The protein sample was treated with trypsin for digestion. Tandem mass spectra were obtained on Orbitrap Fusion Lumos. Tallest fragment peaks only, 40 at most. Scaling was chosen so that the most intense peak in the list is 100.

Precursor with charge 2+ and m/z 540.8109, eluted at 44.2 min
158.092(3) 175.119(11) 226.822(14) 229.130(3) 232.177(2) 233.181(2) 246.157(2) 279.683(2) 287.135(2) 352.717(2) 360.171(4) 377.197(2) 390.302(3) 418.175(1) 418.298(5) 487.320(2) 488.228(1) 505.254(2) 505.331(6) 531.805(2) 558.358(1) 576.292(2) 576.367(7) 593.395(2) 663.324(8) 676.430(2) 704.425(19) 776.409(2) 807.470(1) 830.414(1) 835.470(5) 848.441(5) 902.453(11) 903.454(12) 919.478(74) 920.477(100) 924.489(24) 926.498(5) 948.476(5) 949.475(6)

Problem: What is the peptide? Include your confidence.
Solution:
* [+304.2071]-LSAQMAR | very high

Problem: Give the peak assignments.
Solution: b4 at 704.425, y1 at 175.119, y6 at 663.324, b3 at 576.367, b2 at 505.331, b5 at 835.470, b1 at 418.298, y3-NH3 at 360.171, y2-NH3 at 229.130, y1-NH3 at 158.092, a1 at 390.302, y5 at 576.292, internal SAQ at 287.135, y3 at 377.197, y4 at 505.254, y2 at 246.157, b2-H2O at 487.320, precursor-H2O++ at 531.805, a4 at 676.430, internal SAQM at 418.175, y4-NH3 at 488.228, b3-H2O at 558.358, a5 at 807.470

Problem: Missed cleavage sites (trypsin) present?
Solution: No site was missed.

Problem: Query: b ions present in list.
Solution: b1, b2, b3, b4 and b5.

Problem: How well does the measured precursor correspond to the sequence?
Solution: The expected m/z is 540.8114, making the error -0.9 ppm.